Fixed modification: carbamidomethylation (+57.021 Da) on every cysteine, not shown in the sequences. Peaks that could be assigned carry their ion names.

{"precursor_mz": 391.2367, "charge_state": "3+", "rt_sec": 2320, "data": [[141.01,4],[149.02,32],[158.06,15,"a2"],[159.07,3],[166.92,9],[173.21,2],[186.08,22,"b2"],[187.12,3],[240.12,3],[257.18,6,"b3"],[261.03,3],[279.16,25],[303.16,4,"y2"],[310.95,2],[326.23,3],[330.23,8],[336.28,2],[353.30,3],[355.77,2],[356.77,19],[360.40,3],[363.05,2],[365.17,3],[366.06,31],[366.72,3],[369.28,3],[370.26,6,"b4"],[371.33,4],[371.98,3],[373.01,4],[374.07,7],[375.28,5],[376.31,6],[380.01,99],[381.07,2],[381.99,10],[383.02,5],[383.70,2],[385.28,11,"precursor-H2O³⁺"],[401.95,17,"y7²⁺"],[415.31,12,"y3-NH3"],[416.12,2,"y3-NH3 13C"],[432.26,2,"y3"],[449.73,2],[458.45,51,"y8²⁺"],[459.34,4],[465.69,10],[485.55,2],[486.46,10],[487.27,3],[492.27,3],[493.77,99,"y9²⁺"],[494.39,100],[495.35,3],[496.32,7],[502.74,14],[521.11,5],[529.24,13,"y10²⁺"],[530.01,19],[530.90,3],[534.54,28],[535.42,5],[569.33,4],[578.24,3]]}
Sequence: NAALSGLIERK 99%
Mods: none
Molecular formula: C50H90N16O16
Explained intensity: 32%
Backbone bonds with an ion: 6 of 10

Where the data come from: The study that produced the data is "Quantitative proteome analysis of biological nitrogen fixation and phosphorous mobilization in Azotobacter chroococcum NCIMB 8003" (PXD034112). The protease used was trypsin. Tandem mass spectra were obtained on Orbitrap Fusion by means of CID fragmentation. Fragment masses are of low resolution, good to about 0.5 m/z.